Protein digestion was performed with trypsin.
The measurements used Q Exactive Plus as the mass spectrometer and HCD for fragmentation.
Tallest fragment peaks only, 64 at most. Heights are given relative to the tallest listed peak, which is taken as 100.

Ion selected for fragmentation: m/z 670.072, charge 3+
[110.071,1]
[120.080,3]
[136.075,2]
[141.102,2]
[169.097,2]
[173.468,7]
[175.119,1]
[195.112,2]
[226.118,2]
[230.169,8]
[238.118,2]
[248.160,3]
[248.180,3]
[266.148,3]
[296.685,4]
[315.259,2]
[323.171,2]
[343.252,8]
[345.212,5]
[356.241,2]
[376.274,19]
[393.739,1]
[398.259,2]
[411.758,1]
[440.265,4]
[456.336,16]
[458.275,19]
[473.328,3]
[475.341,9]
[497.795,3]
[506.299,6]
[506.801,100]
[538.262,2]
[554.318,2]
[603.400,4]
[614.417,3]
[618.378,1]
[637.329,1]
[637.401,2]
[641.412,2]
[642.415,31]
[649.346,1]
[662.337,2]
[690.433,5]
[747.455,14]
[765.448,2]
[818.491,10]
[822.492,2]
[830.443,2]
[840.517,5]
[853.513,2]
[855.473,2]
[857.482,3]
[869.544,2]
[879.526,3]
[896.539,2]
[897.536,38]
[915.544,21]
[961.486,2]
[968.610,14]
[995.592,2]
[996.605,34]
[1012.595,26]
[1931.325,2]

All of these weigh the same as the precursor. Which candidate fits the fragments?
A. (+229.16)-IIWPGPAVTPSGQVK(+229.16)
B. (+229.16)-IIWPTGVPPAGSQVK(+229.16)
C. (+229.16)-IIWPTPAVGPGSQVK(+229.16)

B, which is (+229.16)-IIWPTGVPPAGSQVK(+229.16). Number of matched b and y ions: 7 for A, 16 for B and 9 for C.

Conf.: 99%
Assignments: 376.274 is y1 +K(+229.16), 475.341 is y2 +V, 603.400 is y3 +Q, 690.433 is y4 +S, 747.455 is y5 +G, 818.491 is y6 +A, 915.544 is y7 +P, 458.275 is y7^2, 1012.595 is y8 +P, 506.801 is y8^2, 343.252 is b1 +(+229.16)-I, 456.336 is b2 +I, 642.415 is b3 +W, 840.517 is b5 +PT, 897.536 is b6 +G, 996.605 is b7 +V, 497.795 is y8-H2O^2, 879.526 is b6-H2O, 315.259 is a1, 614.417 is a3, 869.544 is a6, 968.610 is a7, 141.102 is internal-PA-CO, 169.097 is internal-PA, 195.112 is internal-PP, 226.118 is internal-PAG, 266.148 is internal-PPA, 323.171 is internal-PPAG, 538.262 is internal-PPAGSQ, 230.169 is tag ion